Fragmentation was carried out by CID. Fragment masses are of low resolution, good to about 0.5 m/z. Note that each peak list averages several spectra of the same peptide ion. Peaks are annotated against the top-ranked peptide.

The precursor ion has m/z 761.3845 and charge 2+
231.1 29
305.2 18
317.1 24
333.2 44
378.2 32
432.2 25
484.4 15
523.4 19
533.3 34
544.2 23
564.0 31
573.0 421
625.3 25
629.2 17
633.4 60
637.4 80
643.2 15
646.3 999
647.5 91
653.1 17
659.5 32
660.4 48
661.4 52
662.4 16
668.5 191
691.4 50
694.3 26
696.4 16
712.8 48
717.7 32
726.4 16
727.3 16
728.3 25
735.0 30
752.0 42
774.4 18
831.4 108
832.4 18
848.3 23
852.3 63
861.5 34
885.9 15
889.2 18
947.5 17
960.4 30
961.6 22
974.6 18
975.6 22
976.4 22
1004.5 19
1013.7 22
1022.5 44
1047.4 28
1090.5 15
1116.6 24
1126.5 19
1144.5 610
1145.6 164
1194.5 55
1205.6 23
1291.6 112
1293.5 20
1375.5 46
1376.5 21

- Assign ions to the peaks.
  [(317.1, "y3+ +GIK"), (432.2, "y4+ +D"), (533.3, "y5+ +T"), (661.4, "y6+ +Q"), (831.4, "y8+ +GI"), (960.4, "y9+ +E"), (1047.4, "y10+ +S"), (1144.5, "y11+ +P"), (573.0, "y11++"), (1291.6, "y12+ +F"), (646.3, "y12++"), (231.1, "b2+ +VM"), (378.2, "b3+ +F"), (691.4, "b6+ +PSE"), (861.5, "b8+ +GI"), (1090.5, "b10+ +QT"), (1205.6, "b11+ +D"), (1375.5, "b13+ +GI"), (637.4, "y12-H2O++"), (544.2, "b5-H2O+"), (662.4, "y6+ 13C"), (832.4, "y8+ 13C"), (961.6, "y9+ 13C"), (1145.6, "y11+ 13C"), (1376.5, "b13+ 13C")]

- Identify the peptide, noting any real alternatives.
  VMFPSEGIQTDGIK
Posterior probability: 0.99

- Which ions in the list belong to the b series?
  b2, b3, b6, b8, b10, b11 and b13.

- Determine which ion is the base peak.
  It is y12++ at m/z 646.3: the last 12 residues (FPSEGIQTDGIK), charge 2+.